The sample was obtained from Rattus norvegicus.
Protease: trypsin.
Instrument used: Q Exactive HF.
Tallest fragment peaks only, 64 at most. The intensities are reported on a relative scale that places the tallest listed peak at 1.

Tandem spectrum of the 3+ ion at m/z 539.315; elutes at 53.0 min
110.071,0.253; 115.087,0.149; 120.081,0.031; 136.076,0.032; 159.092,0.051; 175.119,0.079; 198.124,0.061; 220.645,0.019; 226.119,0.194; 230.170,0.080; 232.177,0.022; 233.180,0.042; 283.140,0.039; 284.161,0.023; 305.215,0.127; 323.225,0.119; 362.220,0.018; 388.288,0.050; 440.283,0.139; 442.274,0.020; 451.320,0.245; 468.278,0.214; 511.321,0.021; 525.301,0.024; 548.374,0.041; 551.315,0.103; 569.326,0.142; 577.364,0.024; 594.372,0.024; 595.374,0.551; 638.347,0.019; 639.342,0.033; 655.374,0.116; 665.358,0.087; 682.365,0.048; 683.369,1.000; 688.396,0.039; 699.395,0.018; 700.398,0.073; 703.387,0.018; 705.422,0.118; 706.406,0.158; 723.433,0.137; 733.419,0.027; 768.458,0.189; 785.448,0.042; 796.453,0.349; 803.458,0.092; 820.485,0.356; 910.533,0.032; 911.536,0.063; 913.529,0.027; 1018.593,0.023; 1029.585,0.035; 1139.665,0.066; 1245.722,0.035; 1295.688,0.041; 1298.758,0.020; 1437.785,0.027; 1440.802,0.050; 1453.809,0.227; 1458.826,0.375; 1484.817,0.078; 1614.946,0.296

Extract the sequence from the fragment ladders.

The precursor at m/z 539.315 with charge 3+ has a neutral mass of 1614.923 Da.

The y ions, taken from the C-terminus, build up from water plus a proton (19.018):
y1 451.320: +432.302 = K(+304.21)
y3 595.374: +144.054 = possibly G + S
y4 723.433: +128.059 = Q
y5 820.485: +97.052 = P
Last y ion to MH+: 795.45 = an unread stretch

b ions in order from the N-terminus, measured from a proton (1.007):
b1 468.278: +467.271 = Y with the terminal +304.21
b2 569.326: +101.048 = T
b3 683.369: +114.043 = N
b4 796.453: +113.084 = L/I

Putting the steps together: (tmtpro)-YTNLPQ<gap 144.054>K(tmtpro). This is not a full sequence. L is written for L/I.

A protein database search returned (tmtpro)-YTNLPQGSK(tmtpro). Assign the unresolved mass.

GS weighs 144.053, for the gap of 144.054.
Its calculated mass is 1614.923 Da, and the precursor gives 1614.923.

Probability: 0.99
Fragment assignments: [(451.320, "y1"), (595.374, "y3"), (723.433, "y4"), (362.220, "y4++"), (820.485, "y5"), (468.278, "b1"), (569.326, "b2"), (683.369, "b3"), (796.453, "b4"), (577.364, "y3-H2O"), (705.422, "y4-H2O"), (706.406, "y4-NH3"), (803.458, "y5-NH3"), (551.315, "b2-H2O"), (665.358, "b3-H2O"), (440.283, "a1"), (655.374, "a3"), (768.458, "a4"), (198.124, "PQ-CO internal"), (226.119, "PQ internal"), (283.140, "PQG internal"), (136.076, "immonium Y"), (305.215, "tag ion")]